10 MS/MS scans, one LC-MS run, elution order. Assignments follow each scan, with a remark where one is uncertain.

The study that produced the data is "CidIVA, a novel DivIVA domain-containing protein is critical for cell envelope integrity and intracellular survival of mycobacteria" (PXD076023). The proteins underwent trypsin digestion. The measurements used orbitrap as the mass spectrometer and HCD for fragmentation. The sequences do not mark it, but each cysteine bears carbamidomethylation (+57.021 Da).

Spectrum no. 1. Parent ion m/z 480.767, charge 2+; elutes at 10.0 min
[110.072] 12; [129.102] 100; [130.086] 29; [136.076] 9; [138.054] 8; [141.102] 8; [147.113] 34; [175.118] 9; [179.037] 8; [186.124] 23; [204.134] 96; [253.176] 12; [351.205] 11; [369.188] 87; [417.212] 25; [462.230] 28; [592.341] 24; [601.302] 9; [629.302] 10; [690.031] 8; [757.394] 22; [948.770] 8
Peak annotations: 147.113 y1; 204.134 y2; 592.341 y5; 369.188 b3; 629.302 b5; 757.394 b6; 129.102 y1-H2O; 130.086 y1-NH3; 186.124 y2-H2O; 136.076 Y immonium
Match: RPDPYKGK - 85%
Theoretical neutral mass: 959.5189 Da; Matched intensity: 75%; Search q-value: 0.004

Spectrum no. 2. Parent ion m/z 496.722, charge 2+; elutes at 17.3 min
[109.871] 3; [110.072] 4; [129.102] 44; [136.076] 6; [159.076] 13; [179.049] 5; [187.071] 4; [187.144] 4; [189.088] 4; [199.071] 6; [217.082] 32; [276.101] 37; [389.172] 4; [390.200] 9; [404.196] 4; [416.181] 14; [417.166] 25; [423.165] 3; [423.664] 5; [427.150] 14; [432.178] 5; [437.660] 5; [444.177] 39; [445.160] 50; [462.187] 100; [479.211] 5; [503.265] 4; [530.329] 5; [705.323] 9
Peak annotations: no ion series assigned
Match: unassigned

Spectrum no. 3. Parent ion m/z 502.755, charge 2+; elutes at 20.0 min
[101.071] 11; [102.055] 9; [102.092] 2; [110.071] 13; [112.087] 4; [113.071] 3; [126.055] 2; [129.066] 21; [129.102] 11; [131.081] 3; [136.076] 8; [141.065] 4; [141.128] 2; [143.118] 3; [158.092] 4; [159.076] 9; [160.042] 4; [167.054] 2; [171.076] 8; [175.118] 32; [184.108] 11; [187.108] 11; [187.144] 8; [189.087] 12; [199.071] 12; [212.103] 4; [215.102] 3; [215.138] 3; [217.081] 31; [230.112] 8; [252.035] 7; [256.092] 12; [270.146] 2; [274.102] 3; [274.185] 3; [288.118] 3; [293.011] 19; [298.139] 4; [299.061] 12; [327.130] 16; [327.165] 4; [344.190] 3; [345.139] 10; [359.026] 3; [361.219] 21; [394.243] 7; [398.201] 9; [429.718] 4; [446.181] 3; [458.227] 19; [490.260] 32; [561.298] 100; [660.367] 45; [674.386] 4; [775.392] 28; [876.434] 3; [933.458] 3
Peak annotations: 175.118 y1; 274.185 y2; 361.219 y3; 490.260 y4; 561.298 y5; 660.367 y6; 775.392 y7; 876.434 y8; 933.458 y9; 129.066 b2; 230.112 b3; 345.139 b4; 158.092 y1-NH3; 344.190 y3-NH3; 429.718 y8-H2O++; 458.227 y9-H2O++; 212.103 b3-H2O; 327.130 b4-H2O; 101.071 a2; 131.081 int(GT-CO); 141.065 int(GT-H2O); 159.076 int(GT); 187.108 int(SV); 189.087 int(TD-CO); 199.071 int(TD-H2O); 215.102 int(DV); 217.081 int(TD); 256.092 int(GTD-H2O); 274.102 int(GTD); 288.118 int(AES); 102.055 E immonium; 112.087 R-NH3 immonium
Match: AGTDVAESVR - 99%
Theoretical neutral mass: 1003.4934 Da; Matched intensity: 76%; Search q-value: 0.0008

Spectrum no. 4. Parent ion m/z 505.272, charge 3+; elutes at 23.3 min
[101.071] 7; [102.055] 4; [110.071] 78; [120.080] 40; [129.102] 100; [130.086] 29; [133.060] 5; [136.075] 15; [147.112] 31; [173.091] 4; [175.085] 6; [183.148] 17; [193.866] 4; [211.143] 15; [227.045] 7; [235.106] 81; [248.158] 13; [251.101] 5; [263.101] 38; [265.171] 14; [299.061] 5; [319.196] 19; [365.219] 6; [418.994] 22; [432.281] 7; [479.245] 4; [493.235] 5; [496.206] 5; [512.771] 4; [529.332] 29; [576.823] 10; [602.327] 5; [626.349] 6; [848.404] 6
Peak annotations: 147.112 y1; 248.158 y2; 319.196 y3; 432.281 y4; 529.332 y5; 265.171 y5++; 512.771 y9++; 576.823 y10++; 626.349 y11++; 263.101 b2; 848.404 b7; 493.235 b8++; 129.102 y1-H2O; 130.086 y1-NH3; 235.106 a2; 173.091 int(AT); 183.148 int(PL-CO); 211.143 int(PL); 101.071 Q immonium; 102.055 E immonium; 110.071 H immonium; 120.080 F immonium
Match: DFVKTEQHPLATK - 99%
Theoretical neutral mass: 1512.7936 Da; Matched intensity: 86%; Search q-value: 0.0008

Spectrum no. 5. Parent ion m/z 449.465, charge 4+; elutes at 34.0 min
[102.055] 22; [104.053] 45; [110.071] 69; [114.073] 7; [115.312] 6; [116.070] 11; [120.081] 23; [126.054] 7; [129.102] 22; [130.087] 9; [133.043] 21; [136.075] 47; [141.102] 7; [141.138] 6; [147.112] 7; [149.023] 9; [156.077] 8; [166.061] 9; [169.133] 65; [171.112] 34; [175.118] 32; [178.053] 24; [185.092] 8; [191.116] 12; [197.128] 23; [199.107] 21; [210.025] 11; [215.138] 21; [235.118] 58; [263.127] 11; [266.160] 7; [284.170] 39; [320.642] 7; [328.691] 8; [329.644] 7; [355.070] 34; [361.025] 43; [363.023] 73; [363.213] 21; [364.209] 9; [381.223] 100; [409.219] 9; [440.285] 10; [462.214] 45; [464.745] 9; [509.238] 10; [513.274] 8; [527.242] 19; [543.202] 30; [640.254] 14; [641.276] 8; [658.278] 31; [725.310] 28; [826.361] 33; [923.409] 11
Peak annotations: 147.112 y1; 284.170 y2; 381.223 y3; 191.116 y3++; 725.310 y7; 826.361 y8; 923.409 y9; 462.214 y9++; 129.102 y1-H2O; 130.087 y1-NH3; 266.160 y2-H2O; 363.213 y3-H2O; 658.278 b7-H2O; 543.202 int(PTGGDD); 104.053 M immonium; 110.071 H immonium
Match: MGGLTTDPVPTGGDDPHK - 90%
Theoretical neutral mass: 1793.8254 Da; Matched intensity: 40%; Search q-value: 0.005

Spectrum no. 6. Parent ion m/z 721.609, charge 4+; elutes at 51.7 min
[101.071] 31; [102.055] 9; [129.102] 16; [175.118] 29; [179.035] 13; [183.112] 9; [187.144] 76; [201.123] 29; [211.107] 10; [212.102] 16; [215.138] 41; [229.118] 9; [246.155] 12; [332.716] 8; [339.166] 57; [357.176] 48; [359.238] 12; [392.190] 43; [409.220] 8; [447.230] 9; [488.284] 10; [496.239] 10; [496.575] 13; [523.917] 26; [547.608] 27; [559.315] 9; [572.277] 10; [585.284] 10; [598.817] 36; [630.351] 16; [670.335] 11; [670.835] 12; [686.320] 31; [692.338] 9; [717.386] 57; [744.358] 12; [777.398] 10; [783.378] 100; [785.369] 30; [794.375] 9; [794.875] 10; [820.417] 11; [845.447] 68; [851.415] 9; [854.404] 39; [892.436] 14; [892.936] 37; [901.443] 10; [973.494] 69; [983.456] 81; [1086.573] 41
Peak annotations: 175.118 y1; 246.155 y2; 409.220 y3; 572.277 y4; 686.320 y5; 783.378 y6; 392.190 y6++; 854.404 y7; 983.456 y8; 215.138 b2; 692.338 b13++; 777.398 b15++; 901.443 b17++; 892.436 b17-H2O++; 892.936 b17-NH3++; 187.144 a2; 183.112 int(TV-H2O); 201.123 int(TV); 211.107 int(VE-H2O); 212.102 int(PN); 229.118 int(VE); 102.055 E immonium
Match: ITPAGLKESHPHDVAM(ox)TVEAPNYYAR - 90%
Theoretical neutral mass: 2882.4021 Da; Matched intensity: 48%; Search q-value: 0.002

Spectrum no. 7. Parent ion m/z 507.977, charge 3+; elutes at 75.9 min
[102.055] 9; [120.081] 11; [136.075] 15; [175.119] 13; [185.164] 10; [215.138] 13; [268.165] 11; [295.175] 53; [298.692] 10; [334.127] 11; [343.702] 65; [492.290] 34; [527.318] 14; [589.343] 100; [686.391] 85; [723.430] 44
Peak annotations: 175.119 y1; 492.290 y4; 589.343 y5; 295.175 y5++; 686.391 y6; 343.702 y6++; 527.318 b5; 723.430 b7; 185.164 a2; 268.165 int(APV); 120.081 F immonium
Match: VLDKAPVIPPGIFR - 90%
Theoretical neutral mass: 1520.9079 Da; Matched intensity: 88%; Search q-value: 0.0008

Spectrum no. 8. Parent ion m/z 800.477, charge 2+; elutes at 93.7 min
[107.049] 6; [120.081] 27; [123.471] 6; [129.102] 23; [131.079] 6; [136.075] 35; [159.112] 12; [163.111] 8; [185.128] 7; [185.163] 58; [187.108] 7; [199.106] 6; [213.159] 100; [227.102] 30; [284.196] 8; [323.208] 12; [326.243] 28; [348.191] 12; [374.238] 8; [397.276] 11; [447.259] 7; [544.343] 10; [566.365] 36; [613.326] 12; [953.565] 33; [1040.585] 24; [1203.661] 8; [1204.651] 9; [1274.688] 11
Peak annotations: 374.238 y4; 544.343 y6; 953.565 y10; 1040.585 y11; 1203.661 y12; 1274.688 y13; 213.159 b2; 326.243 b3; 397.276 b4; 129.102 y1-H2O; 187.108 y2-NH3; 185.163 a2; 185.128 int(IA); 284.196 int(VIA); 348.191 int(IAY); 447.259 int(VIAY); 136.075 Y immonium
Match: IVIAYSPLAQGLLGGK - 90%
Theoretical neutral mass: 1598.9396 Da; Matched intensity: 70%; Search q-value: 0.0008

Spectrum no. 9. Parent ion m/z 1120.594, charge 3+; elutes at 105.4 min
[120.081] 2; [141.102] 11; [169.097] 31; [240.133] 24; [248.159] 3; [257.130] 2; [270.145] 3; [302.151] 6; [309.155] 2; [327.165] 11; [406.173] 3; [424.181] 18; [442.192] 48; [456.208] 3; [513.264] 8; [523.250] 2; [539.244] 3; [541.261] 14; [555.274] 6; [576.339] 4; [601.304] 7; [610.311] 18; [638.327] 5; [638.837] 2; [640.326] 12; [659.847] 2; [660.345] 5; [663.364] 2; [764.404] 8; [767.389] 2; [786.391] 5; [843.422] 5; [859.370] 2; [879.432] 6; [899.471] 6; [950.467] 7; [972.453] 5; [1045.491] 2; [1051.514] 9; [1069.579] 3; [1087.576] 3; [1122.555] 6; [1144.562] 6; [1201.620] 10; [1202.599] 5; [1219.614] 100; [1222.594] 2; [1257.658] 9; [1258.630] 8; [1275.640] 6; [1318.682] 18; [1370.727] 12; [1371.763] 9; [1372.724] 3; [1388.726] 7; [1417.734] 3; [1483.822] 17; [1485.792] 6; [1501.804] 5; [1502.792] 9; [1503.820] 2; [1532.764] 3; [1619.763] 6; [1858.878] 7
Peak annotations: 248.159 y2; 576.339 y5; 663.364 y6; 764.404 y7; 879.432 y8; 950.467 y9; 1051.514 y10; 1122.555 y11; 1219.614 y12; 610.311 y12++; 1318.682 y13; 659.847 y13++; 1417.734 y14; 1532.764 y15; 302.151 b3; 1275.640 b12; 1388.726 b13; 1501.804 b14; 1201.620 y12-H2O; 1202.599 y12-NH3; 601.304 y12-H2O++; 1045.491 b10-H2O; 1144.562 b11-H2O; 1257.658 b12-H2O; 1370.727 b13-H2O; 1483.822 b14-H2O; 141.102 int(PA-CO); 169.097 int(PA); 240.133 int(PAA); 270.145 int(PAT); 327.165 int(PAAS); 442.192 int(PAASD); 456.208 int(PATAD); 541.261 int(PAASDV); 120.081 F immonium
Match: VAMLGLTFDDVLLLPAASDVVPATADTSSQLTK - 99%
Theoretical neutral mass: 3358.7582 Da; Matched intensity: 74%; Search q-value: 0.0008

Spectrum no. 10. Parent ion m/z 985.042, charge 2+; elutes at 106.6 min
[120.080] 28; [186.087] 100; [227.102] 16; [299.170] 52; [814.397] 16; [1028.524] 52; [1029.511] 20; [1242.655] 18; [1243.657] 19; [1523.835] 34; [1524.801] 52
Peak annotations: 814.397 y7; 1028.524 y9; 1242.655 y11; 1523.835 y14; 186.087 b2; 299.170 b3; 120.080 F immonium; 1243.657 y11 isotope
Match: GQLFPLATLLTPNLDEAR - 90%
Theoretical neutral mass: 1968.0680 Da; Matched intensity: 78%; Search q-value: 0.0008